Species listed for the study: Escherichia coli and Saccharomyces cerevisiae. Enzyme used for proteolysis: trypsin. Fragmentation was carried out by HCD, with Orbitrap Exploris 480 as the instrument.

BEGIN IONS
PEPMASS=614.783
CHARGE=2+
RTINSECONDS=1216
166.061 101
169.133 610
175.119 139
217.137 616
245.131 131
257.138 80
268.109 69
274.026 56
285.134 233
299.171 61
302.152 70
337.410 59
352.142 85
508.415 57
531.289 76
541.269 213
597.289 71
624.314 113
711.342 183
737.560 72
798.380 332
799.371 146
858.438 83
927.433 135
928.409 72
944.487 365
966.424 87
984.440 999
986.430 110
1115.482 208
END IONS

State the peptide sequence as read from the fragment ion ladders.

The precursor at m/z 614.783 with charge 2+ has a neutral mass of 1227.551 Da.

y ladder, read from the C-terminal end, beginning with water plus a proton (19.018):
y1 175.119: +156.101 = R
y ion 624.314: +449.195 = an unassigned stretch
y ion 711.342: +87.028 = S
y ion 798.380: +87.038 = S
y ion 927.433: +129.053 = E
y ion 984.440: +57.007 = G
y ion 1115.482: +131.042 = M
Between the last y ion and the whole peptide (MH+): 113.08 = L/I

b series (read from the N-terminus; start 1.007, a proton):
b2 245.131: +244.124 = a mass that would fit F + P, or L/I + M
b3 302.152: +57.021 = G

That gives LMGESS(449.195 Da)R; these steps do not settle the rest. I and L are not distinguished.

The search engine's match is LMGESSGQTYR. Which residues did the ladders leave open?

449.195 Da is GQTY, whose residues add up to 449.191.
The peptide's calculated mass is 1227.555 Da.

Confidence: high
Labelled peaks:
y1 175.119
a2 217.137
b2 245.131
b3 302.152
y5 624.314
y6 711.342
y7 798.380
y8 927.433
y9-H2O 966.424
y9 984.440
y10 1115.482